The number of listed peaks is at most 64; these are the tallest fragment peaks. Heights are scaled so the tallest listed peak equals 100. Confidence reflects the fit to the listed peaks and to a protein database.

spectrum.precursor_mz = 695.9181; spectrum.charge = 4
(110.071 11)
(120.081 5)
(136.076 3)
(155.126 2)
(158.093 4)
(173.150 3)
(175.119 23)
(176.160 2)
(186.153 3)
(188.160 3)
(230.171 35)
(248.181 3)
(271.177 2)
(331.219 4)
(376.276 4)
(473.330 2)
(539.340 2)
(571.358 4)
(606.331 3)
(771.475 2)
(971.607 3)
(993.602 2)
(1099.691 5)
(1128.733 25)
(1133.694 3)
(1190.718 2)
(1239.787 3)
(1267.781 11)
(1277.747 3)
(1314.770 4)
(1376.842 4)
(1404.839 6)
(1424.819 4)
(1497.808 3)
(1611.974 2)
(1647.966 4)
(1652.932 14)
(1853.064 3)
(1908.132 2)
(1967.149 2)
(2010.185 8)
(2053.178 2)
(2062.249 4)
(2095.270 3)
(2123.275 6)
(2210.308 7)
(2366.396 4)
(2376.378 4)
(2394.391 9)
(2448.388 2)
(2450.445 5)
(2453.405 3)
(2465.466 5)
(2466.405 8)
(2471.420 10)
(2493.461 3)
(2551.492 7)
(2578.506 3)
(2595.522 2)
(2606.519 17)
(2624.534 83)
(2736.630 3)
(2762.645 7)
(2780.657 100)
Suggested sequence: (+229.16)-TSTSLGK(+229.16)GSFLDK(+229.16)ISPSVLR
Assignment confidence: 99%
Alternatives: none
Elemental formula: C116[13C]12H217N28[15N]3O36; Precursor mass error: +0.6 ppm; Share of listed intensity explained: 55%; Cleavages seen: 14 of 19; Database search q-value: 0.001; From protein: Specifically androgen-regulated gene protein (SARG, Q9BW04); Location: 505-524; Organism: Homo sapiens; Observed mass: 2779.643 Da
Annotated peaks:
* 175.119 = y1
* 571.358 = y5
* 771.475 = y7
* 1128.733 = y8
* 1647.966 = y13
* 2062.249 = y15
* 2450.445 = y19
* 331.219 = b1
* 606.331 = b4
* 1133.694 = b7
* 1190.718 = b8
* 1277.747 = b9
* 1424.819 = b10
* 1652.932 = b12
* 2010.185 = b13
* 2123.275 = b14
* 2210.308 = b15
* 2394.391 = b17
* 2493.461 = b18
* 158.093 = y1-NH3
* 271.177 = y2-NH3
* 2376.378 = b17-H2O
* 2095.270 = a14
* 2366.396 = a17
* 2465.466 = a18
* 2780.657 = precursor
* 120.081 = imm. F
* 230.171 = whole tag

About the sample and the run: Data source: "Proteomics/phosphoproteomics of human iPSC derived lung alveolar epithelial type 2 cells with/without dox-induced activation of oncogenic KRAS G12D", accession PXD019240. The biological material was derived from Homo sapiens. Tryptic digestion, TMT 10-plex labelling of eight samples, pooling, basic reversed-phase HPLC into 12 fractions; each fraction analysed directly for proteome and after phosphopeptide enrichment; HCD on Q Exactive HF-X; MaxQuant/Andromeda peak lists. The sample: strain: iPSC line with NKX2-1 GFP and SFTPC tdTomato reporters; material: iPSC-derived alveolar epithelial type 2 cells; genotype: doxycycline-inducible KRAS G12D in AAVS1; extract: whole proteome; tmt mix: doxycycline vs vehicle. The digesting enzyme was trypsin. Which instrument? Q Exactive HF-X. The peak lists were processed by MaxQuant, which moves fragments of known charge to their 1+ m/z.